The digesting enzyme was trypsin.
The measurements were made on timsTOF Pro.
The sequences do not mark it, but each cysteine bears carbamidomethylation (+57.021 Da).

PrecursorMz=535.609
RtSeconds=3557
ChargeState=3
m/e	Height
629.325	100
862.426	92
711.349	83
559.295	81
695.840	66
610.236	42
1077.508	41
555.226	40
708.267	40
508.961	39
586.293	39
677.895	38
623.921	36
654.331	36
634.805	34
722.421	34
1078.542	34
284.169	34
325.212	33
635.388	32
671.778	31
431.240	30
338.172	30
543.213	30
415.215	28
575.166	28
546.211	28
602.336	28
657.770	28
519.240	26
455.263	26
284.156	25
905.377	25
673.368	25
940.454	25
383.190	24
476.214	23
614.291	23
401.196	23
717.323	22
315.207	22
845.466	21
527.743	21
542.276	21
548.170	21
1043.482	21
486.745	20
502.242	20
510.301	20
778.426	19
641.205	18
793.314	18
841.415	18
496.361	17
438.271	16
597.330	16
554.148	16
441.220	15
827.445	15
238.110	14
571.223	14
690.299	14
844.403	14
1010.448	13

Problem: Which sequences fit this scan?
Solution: TIAELSQTMAQFHK (99%)

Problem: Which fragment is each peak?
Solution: y2 284.169; b4 415.215; y3 431.240; y4-17 542.276; y4 559.295; y12^2 695.840; y7-18 844.403; y7 862.426; y9 1077.508

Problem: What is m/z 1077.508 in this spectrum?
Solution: m/z 1077.508 is assigned as y9, that is, the last 9 residues (SQTMAQFHK), charge 1+.

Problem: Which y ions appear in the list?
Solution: y2, y3, y4, y7, y9 and y12.

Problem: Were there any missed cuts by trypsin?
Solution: There are none.